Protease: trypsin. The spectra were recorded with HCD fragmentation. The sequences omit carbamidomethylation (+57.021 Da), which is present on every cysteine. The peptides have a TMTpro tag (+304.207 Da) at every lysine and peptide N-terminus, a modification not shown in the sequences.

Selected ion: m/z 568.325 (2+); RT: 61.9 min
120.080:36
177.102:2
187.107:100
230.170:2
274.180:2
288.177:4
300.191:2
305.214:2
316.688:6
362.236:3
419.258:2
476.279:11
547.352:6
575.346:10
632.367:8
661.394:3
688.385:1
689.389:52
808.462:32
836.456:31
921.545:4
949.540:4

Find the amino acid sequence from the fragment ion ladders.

The 2+ precursor at m/z 568.325 corresponds to a neutral mass of 1134.635 Da.

Beginning at a proton (1.007), read the b ions from the N-terminus:
b1 362.236: +361.229 = G with the terminal +304.21
b2 419.258: +57.022 = G
b3 476.279: +57.021 = G
b4 575.346: +99.067 = V
b5 632.367: +57.021 = G
b6 689.389: +57.022 = G
b7 836.456: +147.067 = F
b8 949.540: +113.084 = L/I
Whole peptide (MH+, less water) minus the last b ion: 168.09 = perhaps A + P (order unknown)

Putting the steps together: GGGVGGFL(168.09 Da). This is not a full sequence. Any L could be I.

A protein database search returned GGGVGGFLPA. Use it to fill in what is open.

- PA: calculated 168.090, observed 168.09
The peptide's calculated mass is 1134.636 Da.

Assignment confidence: high, 99%
Peak labels: 187.11 (y2), 689.39 (b6), 120.08 (Imm-F), 808.46 (a7), 836.46 (b7), 476.28 (b3), 575.35 (b4), 632.37 (b5), 547.35 (a4), 921.55 (a8), 949.54 (b8), 661.39 (a6), 362.24 (b1), 419.26 (b2), 300.19 (y3), 305.21 (cleaved tag)